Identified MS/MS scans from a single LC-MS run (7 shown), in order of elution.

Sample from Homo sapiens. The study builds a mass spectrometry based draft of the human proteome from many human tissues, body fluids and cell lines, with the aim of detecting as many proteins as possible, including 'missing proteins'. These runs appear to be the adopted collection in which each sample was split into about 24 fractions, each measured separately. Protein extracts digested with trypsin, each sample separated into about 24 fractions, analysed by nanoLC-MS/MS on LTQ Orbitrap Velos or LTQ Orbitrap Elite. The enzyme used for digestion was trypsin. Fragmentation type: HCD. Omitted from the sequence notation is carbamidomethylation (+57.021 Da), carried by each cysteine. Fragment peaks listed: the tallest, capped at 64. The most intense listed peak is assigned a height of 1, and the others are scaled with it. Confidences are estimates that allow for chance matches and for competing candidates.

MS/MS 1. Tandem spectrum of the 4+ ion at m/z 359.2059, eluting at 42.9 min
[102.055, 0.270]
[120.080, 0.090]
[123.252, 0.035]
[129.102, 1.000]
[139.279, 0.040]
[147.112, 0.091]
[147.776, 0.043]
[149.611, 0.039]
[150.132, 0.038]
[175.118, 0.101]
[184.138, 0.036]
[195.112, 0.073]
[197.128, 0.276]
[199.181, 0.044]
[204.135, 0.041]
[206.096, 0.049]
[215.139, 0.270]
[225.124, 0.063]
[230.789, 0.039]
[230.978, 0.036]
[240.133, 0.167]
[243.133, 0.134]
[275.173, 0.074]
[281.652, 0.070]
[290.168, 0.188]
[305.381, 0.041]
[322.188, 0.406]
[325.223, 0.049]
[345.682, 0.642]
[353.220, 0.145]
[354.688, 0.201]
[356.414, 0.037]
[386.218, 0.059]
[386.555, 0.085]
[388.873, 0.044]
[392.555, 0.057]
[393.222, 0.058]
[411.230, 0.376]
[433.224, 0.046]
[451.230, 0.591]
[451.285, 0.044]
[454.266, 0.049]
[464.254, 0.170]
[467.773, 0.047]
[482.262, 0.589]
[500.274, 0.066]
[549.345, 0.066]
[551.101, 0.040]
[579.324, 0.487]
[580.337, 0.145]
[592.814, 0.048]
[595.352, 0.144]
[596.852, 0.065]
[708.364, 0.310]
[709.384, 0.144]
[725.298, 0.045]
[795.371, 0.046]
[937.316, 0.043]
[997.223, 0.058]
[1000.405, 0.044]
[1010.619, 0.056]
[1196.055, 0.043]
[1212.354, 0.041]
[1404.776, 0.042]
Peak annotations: 175.118 (y1 +R) | 322.188 (y2 +F) | 451.230 (y3 +E) | 579.324 (y4 +K) | 290.168 (y4^2+) | 708.364 (y5 +E) | 354.688 (y5^2+) | 411.230 (y6^2+ +L) | 467.773 (y7^2+ +L) | 243.133 (b2 +EL) | 500.274 (b4 +KE) | 433.224 (y3-H2O) | 281.652 (y4-NH3^2+) | 345.682 (y5-H2O^2+) | 225.124 (b2-H2O) | 353.220 (b3-H2O) | 482.262 (b4-H2O) | 595.352 (b5-H2O) | 102.055 (a1) | 215.139 (a2) | 120.080 (immonium F)
Peptide: ELKELLEKEFR
Reliability: 99%
Also possible: -
Elemental formula: C65H108N16O20; Protein: Filaggrin (FLG, P20930); Measured neutral mass: 1432.794 Da

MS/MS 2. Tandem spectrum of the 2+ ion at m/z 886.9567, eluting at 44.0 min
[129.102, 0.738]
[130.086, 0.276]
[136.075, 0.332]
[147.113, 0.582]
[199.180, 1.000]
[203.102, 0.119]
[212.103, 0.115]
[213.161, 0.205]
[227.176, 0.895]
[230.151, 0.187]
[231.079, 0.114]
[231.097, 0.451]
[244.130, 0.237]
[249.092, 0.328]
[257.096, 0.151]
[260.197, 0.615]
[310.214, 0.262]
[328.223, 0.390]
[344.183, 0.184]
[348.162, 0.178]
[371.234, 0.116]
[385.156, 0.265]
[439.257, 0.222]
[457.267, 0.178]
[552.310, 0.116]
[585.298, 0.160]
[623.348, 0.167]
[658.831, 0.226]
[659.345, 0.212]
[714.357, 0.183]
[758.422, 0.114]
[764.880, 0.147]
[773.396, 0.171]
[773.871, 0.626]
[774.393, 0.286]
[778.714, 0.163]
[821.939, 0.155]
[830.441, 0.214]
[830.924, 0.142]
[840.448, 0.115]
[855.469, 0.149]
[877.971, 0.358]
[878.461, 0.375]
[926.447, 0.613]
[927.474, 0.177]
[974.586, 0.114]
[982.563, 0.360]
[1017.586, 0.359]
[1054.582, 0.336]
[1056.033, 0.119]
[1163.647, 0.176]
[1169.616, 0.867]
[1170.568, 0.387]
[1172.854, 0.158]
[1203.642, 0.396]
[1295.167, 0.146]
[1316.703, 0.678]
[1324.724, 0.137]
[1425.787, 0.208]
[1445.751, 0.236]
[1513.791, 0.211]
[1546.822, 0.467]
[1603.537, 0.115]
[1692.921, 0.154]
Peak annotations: 147.113 (y1 +K) | 260.197 (y2 +L) | 552.310 (y4 +YE) | 623.348 (y5 +A) | 926.447 (y8 +STD) | 585.298 (y10^2+ +N(deam)K) | 658.831 (y11^2+ +F) | 773.871 (y13^2+ +TE) | 227.176 (b2 +LL) | 328.223 (b3 +T) | 457.267 (b4 +E) | 129.102 (y1-H2O) | 130.086 (y1-NH3) | 371.234 (y3-H2O) | 310.214 (b3-H2O) | 439.257 (b4-H2O) | 830.441 (b7-NH3) | 199.180 (a2) | 344.183 (int(LTE)) | 136.075 (immonium Y)
Peptide: LLTEFN(deam)KSTDAYELK
Reliability: 98%
Also possible: -
Elemental formula: C80H125N17O28; Measured neutral mass: 1771.899 Da

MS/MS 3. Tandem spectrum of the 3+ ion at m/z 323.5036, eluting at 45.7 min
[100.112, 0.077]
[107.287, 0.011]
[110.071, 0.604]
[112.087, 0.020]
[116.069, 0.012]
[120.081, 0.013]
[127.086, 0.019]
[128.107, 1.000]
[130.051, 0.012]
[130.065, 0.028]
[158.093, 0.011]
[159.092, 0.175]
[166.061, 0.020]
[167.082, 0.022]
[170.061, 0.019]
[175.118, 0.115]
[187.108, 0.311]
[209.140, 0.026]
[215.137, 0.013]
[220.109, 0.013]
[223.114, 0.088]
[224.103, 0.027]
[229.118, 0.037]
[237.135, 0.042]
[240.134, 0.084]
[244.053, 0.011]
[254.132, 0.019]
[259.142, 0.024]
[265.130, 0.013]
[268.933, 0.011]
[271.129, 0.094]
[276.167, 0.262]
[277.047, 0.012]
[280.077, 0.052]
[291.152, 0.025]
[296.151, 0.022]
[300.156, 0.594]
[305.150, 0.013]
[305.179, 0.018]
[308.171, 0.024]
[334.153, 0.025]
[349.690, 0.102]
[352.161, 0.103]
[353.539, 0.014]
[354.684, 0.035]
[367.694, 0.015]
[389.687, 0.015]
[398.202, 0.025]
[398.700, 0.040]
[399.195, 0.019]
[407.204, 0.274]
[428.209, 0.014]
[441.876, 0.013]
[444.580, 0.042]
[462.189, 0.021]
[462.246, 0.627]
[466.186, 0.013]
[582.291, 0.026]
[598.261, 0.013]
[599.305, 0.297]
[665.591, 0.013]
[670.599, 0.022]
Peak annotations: 175.118 (y1 +R) | 276.167 (y2 +T) | 462.246 (y3 +W) | 599.305 (y4 +H) | 300.156 (y4^2+) | 349.690 (y5^2+ +V) | 407.204 (y6^2+ +D) | 271.129 (b2 +(ac)-ID) | 254.132 (b4^2+ +VH) | 158.093 (y1-NH3) | 259.142 (y2-NH3) | 223.114 (y3-NH3^2+) | 291.152 (y4-H2O^2+) | 398.202 (y6-H2O^2+) | 128.107 (a1) | 209.140 (int(VH-CO)) | 237.135 (int(VH)) | 352.161 (int(DVH)) | 110.071 (immonium H) | 112.087 (immonium R-NH3) | 159.092 (immonium W)
Peptide: (ac)-IDVHWTR
Reliability: 99%
Also possible: -
Elemental formula: C44H65N13O12; Protein: Zinc-alpha-2-glycoprotein (AZGP1, P25311); Measured neutral mass: 967.489 Da

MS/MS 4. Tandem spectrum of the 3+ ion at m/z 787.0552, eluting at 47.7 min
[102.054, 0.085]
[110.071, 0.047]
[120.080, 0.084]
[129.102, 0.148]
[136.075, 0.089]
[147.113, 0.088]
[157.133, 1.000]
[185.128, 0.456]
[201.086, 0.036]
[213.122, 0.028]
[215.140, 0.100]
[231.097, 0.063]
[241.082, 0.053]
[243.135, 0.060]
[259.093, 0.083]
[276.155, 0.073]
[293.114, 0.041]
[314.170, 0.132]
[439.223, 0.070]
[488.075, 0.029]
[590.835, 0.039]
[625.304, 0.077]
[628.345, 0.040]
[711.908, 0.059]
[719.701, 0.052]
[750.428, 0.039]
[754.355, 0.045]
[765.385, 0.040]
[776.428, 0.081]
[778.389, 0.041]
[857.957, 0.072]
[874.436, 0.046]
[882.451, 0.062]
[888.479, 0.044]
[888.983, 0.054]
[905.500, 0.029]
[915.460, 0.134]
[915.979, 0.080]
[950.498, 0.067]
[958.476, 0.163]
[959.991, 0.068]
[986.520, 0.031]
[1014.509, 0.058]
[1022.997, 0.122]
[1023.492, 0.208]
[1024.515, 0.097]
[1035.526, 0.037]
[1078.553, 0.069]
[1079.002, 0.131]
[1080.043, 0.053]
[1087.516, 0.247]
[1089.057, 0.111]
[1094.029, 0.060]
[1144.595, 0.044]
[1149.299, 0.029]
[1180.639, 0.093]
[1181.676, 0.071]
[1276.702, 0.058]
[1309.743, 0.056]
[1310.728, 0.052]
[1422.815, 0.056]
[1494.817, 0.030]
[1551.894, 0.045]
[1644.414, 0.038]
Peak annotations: 147.113 (y1 +K) | 276.155 (y2 +E) | 439.223 (y3 +Y) | 625.304 (y4 +W) | 1180.639 (y9) | 958.476 (y15^2+) | 1022.997 (y16^2+ +E) | 1087.516 (y17^2+ +E) | 185.128 (b2 +AL) | 314.170 (b3 +E) | 129.102 (y1-H2O) | 1079.002 (y17-NH3^2+) | 157.133 (a2) | 215.140 (int(LE-CO)) | 231.097 (int(EE-CO)) | 241.082 (int(EE-H2O)) | 243.135 (int(LE)) | 259.093 (int(EE)) | 293.114 (int(YE)) | 102.054 (immonium E) | 136.075 (immonium Y) | 1023.492 (y16^2+ iso1)
Peptide: ALEESNYELEGKIKEWYEK at M+1
Reliability: 90%
Also possible: -
Elemental formula: C107H160N24O36; Protein: Keratin, type I cytoskeletal 10 (KRT10, P13645); Measured neutral mass: 2358.144 Da (M+1 peak)

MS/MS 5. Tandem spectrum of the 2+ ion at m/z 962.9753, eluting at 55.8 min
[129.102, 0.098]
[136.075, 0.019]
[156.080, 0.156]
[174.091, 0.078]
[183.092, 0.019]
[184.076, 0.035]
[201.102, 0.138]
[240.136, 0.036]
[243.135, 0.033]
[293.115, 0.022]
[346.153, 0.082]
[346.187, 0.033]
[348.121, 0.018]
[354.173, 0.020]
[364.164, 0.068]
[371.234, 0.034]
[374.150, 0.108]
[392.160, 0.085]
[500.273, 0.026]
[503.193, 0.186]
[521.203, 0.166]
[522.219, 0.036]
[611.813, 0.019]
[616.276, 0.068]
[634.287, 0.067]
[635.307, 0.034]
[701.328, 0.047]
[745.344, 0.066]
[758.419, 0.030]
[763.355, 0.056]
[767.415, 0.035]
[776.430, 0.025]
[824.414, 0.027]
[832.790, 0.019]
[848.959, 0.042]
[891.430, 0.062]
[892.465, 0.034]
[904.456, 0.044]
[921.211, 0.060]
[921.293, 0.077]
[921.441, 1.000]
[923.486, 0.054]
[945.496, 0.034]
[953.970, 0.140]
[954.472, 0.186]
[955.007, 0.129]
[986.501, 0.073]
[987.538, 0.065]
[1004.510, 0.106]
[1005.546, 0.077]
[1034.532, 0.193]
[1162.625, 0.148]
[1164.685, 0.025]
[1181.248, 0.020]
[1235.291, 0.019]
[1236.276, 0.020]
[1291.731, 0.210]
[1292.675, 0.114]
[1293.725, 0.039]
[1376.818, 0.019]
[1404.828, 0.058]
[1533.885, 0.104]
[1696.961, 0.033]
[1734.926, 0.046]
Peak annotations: 346.187 (y3 +NGR) | 921.441 (y8) | 1034.532 (y9 +I) | 1162.625 (y10 +K) | 392.160 (b2 +(ac)-WY) | 521.203 (b3 +E) | 634.287 (b4 +I) | 891.430 (b6 +EK) | 1004.510 (b7 +I) | 374.150 (b2-H2O) | 503.193 (b3-H2O) | 616.276 (b4-H2O) | 986.501 (b7-H2O) | 201.102 (a1) | 364.164 (a2) | 953.970 (precursor-H2O^2+) | 954.472 (precursor-NH3^2+) | 243.135 (int(EI)) | 293.115 (int(YE)) | 500.273 (int(EIEK)) | 136.075 (immonium Y)
Peptide: (ac)-WYEIEKIPTTFENGR
Reliability: 99%
Also possible: -
Elemental formula: C89H129N21O27; Protein: Apolipoprotein D (APOD, P05090); Measured neutral mass: 1923.936 Da

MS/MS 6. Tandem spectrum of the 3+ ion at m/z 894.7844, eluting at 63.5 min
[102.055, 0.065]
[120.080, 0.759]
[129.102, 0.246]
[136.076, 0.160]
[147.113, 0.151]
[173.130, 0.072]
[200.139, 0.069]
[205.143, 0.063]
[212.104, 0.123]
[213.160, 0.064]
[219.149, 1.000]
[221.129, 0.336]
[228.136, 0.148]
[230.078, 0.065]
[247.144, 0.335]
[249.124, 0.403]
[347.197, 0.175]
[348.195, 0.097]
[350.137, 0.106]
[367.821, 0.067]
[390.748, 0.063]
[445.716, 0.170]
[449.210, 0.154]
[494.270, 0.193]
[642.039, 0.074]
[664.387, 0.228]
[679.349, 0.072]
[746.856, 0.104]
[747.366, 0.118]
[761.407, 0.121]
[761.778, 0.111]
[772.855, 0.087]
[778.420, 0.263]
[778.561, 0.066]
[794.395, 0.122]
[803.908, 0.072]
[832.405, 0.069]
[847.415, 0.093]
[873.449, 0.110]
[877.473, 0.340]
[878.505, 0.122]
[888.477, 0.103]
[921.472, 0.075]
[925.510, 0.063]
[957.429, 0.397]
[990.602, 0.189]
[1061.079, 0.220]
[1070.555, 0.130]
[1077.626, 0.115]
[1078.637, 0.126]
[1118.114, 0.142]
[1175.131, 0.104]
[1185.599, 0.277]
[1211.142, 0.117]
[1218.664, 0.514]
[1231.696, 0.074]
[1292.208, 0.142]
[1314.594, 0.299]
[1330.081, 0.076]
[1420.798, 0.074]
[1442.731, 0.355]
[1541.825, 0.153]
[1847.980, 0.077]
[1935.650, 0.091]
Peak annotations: 147.113 (y1 +K) | 347.197 (y3 +AE) | 494.270 (y4 +F) | 778.420 (y7 +NGL) | 877.473 (y8 +V) | 247.144 (b2 +VF) | 449.210 (b4 +SD) | 747.366 (b7 +INA) | 746.856 (b13^2+) | 129.102 (y1-H2O) | 794.395 (b14-H2O^2+) | 219.149 (a2) | 350.137 (int(FSD)) | 102.055 (immonium E) | 120.080 (immonium F) | 136.076 (immonium Y)
Peptide: VFSDINASHKDYDLSIVNGLFAEK
Reliability: 90%
Also possible: -
Elemental formula: C121H184N30O39; Protein: Serpin B7 (SERPINB7, O75635); Measured neutral mass: 2681.331 Da

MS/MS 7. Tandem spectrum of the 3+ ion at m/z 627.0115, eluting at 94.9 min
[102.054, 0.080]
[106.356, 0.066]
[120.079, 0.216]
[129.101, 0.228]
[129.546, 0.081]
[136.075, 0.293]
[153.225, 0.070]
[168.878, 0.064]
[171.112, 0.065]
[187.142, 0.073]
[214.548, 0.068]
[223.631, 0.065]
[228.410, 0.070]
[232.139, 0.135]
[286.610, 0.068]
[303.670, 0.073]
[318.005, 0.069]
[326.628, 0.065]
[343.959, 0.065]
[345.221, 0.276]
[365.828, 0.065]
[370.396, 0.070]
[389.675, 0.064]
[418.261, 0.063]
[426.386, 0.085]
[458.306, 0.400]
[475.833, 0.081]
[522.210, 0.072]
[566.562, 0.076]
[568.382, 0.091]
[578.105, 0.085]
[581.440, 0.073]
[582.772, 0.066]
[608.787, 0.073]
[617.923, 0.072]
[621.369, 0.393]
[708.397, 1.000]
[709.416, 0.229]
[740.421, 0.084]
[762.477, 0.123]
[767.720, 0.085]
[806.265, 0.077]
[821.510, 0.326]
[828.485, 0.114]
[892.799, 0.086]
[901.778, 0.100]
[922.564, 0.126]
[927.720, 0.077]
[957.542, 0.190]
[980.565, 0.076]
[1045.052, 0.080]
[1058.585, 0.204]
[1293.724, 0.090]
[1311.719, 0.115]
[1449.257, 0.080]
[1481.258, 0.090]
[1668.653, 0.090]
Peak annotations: 232.139 (y2 +GR) | 345.221 (y3 +L) | 458.306 (y4 +L) | 621.369 (y5 +Y) | 708.397 (y6 +S) | 171.112 (b2 +LG) | 568.382 (b6) | 102.054 (immonium E) | 136.075 (immonium Y)
Peptide: LGIGKVMEETLSYLLGR
Reliability: 90%
Also possible: -
Elemental formula: C84H143N21O25S; Protein: Arginase-1 (ARG1, P05089); Measured neutral mass: 1878.013 Da